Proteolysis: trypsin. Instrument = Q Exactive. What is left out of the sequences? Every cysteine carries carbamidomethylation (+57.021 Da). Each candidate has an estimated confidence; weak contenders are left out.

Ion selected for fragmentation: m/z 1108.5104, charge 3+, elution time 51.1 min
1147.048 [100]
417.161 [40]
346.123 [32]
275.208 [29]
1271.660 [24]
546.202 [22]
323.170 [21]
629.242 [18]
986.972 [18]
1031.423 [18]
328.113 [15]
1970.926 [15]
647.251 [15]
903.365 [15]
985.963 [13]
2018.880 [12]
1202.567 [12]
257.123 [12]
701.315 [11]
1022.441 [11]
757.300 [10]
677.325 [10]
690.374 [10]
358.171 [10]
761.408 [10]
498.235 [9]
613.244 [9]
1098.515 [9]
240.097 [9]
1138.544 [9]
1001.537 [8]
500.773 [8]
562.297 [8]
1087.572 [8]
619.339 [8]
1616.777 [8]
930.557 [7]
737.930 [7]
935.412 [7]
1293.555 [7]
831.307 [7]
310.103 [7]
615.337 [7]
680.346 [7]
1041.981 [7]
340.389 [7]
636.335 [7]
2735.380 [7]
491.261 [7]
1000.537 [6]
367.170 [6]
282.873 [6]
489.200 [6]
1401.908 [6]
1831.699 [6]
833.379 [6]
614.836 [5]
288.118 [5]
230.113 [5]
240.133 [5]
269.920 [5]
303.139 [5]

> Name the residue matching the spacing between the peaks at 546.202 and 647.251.
Measured gap 101.049 versus residue mass 101.048: a match to threonine (T).

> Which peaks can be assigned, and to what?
{"275.208": "y2", "619.339": "y6", "690.374": "y7", "761.408": "y8", "1000.537": "y11", "500.773": "y11++", "1087.572": "y12", "1271.660": "y14", "636.335": "y14++", "1616.777": "y17", "1970.926": "y21", "985.963": "y21++", "1098.515": "y23++", "1147.048": "y24++", "346.123": "b3", "417.161": "b4", "546.202": "b5", "647.251": "b6", "903.365": "b8", "1031.423": "b9", "1138.544": "y24-NH3++", "1202.567": "y25-NH3++", "328.113": "b3-H2O", "629.242": "b6-H2O", "757.300": "b7-H2O", "230.113": "int TQ", "240.133": "int PAA", "257.123": "int QQ", "288.118": "int SEA", "323.170": "int QPP", "358.171": "int TQQ", "491.261": "int PPQPA", "562.297": "int PPQPAA", "613.244": "int PAADEE"}

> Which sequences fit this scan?
[Acetyl]-SSEAETQQQPPQPAADEESPSSPAAAASAADKK
How sure: confident, 99%